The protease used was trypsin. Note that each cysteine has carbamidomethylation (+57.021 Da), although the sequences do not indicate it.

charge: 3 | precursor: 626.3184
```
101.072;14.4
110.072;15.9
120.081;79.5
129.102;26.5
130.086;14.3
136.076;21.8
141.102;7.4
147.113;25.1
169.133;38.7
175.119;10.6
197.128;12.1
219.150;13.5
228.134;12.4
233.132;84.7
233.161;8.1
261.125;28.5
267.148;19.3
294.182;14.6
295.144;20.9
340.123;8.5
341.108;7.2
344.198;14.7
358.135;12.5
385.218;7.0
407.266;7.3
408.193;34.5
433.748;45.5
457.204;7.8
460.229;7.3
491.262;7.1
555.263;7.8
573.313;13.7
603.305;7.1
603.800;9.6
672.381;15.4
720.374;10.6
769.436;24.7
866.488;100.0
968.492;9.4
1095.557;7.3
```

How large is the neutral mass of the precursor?
The m/z less the proton mass (1.00728), all multiplied by 3, is 1875.933 Da.

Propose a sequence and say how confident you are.
M(+15.99)LFFVQNDPPHQLFK (confident)

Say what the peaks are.
101.072: imm. Q, 110.072: imm. H, 120.081: imm. F, 129.102: y1-18, 130.086: y1-17, 147.113: y1, 197.128: b2-64, 228.134: internal VQ, 233.132: a2, 261.125: b2, 267.148: internal FF-28, 294.182: y2, 295.144: internal FF, 344.198: b3-64, 358.135: internal QND, 385.218: y6(2+), 407.266: y3, 408.193: b3, 433.748: y7(2+), 457.204: internal VQND, 460.229: internal PPHQ, 491.262: y8(2+), 555.263: b4, 573.313: internal PPHQL, 603.305: y10-18(2+), 603.800: y10-17(2+), 672.381: y5, 769.436: y6, 866.488: y7, 1095.557: y9

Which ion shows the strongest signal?
Assignment for m/z 866.488: y7, i.e. the last 7 residues (PPHQLFK), charge 1+.